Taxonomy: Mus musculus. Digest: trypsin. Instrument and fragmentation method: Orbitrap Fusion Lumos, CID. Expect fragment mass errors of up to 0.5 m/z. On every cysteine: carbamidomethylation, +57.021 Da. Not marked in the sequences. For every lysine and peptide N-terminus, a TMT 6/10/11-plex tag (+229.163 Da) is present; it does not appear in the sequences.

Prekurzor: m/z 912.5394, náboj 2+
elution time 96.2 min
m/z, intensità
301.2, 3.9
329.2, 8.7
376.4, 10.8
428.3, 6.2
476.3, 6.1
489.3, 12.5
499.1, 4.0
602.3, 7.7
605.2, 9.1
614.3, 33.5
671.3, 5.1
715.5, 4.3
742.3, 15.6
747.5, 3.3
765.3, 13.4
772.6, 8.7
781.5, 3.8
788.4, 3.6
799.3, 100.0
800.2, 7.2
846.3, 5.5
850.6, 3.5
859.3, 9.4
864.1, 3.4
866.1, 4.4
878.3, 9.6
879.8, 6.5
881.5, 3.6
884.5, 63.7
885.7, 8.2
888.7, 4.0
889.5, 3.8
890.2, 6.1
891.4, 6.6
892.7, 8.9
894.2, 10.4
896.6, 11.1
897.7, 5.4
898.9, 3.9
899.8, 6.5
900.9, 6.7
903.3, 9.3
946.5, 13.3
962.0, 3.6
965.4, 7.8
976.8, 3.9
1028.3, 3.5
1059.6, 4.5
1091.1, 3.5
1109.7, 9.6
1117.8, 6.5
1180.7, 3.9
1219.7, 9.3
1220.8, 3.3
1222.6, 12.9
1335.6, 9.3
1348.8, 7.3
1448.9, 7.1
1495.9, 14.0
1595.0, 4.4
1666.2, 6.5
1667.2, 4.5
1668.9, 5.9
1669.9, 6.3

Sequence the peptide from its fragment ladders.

Given a precursor m/z of 912.5394 and a charge of 2+, the neutral mass equals 1823.064 Da.

y ladder from the C-terminus, baseline water + proton = 19.018:
y1 376.4: +357.4 = K(+229.16)
y2 489.3: +112.9 = L/I
y3 602.3: +113.0 = L/I
y4 715.5: +113.2 = L/I
y5 772.6: +57.1 = G
y6 859.3: +86.7 = S
y7 946.5: +87.2 = S
y8 1059.6: +113.1 = L/I
y9 1219.7: +160.1 = C(+57.02)
y10 1348.8: +129.1 = E
y11 1495.9: +147.1 = F
Difference between MH+ and the last y ion: 328.2 = V with the terminal +229.16

b ions: N-terminus first, starting mass one proton (1.007):
b1 329.2: +328.2 = V with the terminal +229.16
b2 476.3: +147.1 = F
b3 605.2: +128.9 = E
b4 765.3: +160.1 = C(+57.02)
b5 878.3: +113.0 = L/I
b6 965.4: +87.1 = S
b8 1109.7: +144.3 = a gap that fits G + S (order open)
b9 1222.6: +112.9 = L/I
b10 1335.6: +113.0 = L/I
b11 1448.9: +113.3 = L/I
The last b ion falls 357.2 short of MH+ minus water, which corresponds to K(+229.16)

The spectrum is assigned to VFECISSGIILK, calculated mass 1823.063 Da. The steps do not tell L from I, so the letters chosen there are not shown by the ladders.

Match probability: 0.99
Labelled peaks:
ion	m/z
a1	301.2
b1	329.2
y1	376.4
b2	476.3
y2	489.3
y3	602.3
b3	605.2
y4	715.5
b4	765.3
y5	772.6
a5	850.6
y6	859.3
b5	878.3
precursor-18^2	903.3
y7	946.5
b6	965.4
y8	1059.6
b8	1109.7
y9	1219.7
y9 isotope	1220.8
b9	1222.6
b10	1335.6
y10	1348.8
b11	1448.9
y11	1495.9